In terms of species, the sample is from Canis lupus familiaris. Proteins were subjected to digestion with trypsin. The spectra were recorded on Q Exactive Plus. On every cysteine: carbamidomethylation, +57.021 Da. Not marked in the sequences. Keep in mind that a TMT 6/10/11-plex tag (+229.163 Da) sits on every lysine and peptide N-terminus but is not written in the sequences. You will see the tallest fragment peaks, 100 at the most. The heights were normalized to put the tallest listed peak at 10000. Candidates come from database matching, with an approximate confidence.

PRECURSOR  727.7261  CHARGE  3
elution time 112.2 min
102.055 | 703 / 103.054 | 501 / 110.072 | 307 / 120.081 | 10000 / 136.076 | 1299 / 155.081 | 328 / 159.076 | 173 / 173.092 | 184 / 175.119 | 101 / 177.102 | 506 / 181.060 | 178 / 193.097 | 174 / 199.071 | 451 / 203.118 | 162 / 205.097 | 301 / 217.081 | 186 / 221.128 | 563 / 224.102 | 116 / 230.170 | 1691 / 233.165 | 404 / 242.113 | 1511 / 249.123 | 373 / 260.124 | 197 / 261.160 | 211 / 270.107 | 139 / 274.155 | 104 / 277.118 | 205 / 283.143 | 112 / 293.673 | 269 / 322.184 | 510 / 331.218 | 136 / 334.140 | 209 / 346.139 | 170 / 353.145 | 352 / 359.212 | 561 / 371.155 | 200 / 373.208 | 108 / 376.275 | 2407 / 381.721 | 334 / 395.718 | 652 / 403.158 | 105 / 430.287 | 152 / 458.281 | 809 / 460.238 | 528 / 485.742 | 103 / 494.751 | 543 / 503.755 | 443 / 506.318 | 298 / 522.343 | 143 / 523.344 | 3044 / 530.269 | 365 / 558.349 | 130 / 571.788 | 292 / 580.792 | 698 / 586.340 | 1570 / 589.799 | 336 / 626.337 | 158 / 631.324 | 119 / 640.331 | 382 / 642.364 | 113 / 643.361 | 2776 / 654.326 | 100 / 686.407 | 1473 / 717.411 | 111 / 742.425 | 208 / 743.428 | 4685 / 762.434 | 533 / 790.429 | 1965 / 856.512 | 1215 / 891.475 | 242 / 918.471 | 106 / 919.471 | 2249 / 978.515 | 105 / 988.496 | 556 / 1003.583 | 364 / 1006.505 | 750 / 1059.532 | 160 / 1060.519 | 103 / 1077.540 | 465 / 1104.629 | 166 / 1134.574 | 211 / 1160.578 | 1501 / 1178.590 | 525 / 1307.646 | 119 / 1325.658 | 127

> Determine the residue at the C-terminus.
K (lysine).

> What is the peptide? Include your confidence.
EVQGFESATFLGYFK
Probability correct: 99%

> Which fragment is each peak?
102.06 immonium E; 120.08 immonium F; 136.08 immonium Y; 155.08 internal AT-H2O; 159.08 internal SA; 173.09 internal AT; 177.10 internal GF-CO; 199.07 internal ES-H2O; 205.10 internal GF; 217.08 internal ES; 221.13 internal TF-CO; 230.17 whole tag; 233.17 internal FL-CO; 242.11 internal SAT-H2O; 249.12 internal TF; 260.12 internal SAT; 261.16 internal FL; 277.12 internal FE; 331.22 a1; 334.14 internal GFE; 359.21 b1; 376.28 y1; 430.29 a2; 458.28 b2; 506.32 y2-NH3; 523.34 y2; 558.35 a3; 586.34 b3; 626.34 b4-NH3; 643.36 b4; 686.41 y3; 743.43 y4; 762.43 a5; 790.43 b5; 856.51 y5; 891.48 a6; 919.47 b6; 978.52 a7; 988.50 b7-H2O; 1003.58 y6; 1006.51 b7; 1059.53 b8-H2O; 1060.52 b8-NH3; 1077.54 b8; 1104.63 y7; 1160.58 b9-H2O; 1178.59 b9; 1307.65 b10-H2O; 1325.66 b10

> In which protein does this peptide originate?
Gelsolin (GSN, Q3SX14, Bos taurus), residues 97 to 111 (not unique: other genes encoding it, 1).

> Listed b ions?
b1, b2, b3, b4, b5, b6, b7, b8, b9 and b10.

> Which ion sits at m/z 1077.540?
Ion: b8. m/z: 1077.540. Corresponds to the first 8 residues (EVQGFESA), charge 1+.

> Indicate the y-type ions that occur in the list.
y1, y2, y3, y4, y5, y6 and y7.